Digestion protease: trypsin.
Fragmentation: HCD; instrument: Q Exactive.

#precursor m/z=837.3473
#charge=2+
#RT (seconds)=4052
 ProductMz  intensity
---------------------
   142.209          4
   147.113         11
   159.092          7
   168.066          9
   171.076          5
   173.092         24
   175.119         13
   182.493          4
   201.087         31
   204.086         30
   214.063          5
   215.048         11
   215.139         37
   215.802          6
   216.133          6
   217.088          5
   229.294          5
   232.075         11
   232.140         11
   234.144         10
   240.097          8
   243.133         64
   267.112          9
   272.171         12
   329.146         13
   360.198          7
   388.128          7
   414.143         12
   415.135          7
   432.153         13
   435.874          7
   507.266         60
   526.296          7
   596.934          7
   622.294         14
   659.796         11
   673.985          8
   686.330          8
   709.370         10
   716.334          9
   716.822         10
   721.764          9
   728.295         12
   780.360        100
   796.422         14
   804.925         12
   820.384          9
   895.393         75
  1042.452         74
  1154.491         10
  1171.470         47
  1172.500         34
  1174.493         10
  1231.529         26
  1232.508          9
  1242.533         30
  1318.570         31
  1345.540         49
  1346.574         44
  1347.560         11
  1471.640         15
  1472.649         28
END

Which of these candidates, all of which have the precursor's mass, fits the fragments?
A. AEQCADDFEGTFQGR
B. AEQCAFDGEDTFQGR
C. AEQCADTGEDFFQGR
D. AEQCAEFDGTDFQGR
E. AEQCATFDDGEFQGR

D, i.e. AEQCAEFDGTDFQGR. Matched ions (b and y): 9 for A, 9 for B, 9 for C, 13 for D and 9 for E.

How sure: 99%
Peak assignments:
173.09  a2
175.12  y1
201.09  b2
232.08  internal QC
232.14  y2
329.15  b3
360.20  y3
414.14  b4-H2O
432.15  b4
507.27  y4
622.29  y5
728.30  y13-H2O++
780.36  y7
895.39  y8
1042.45  y9
1242.53  y11
1345.54  y12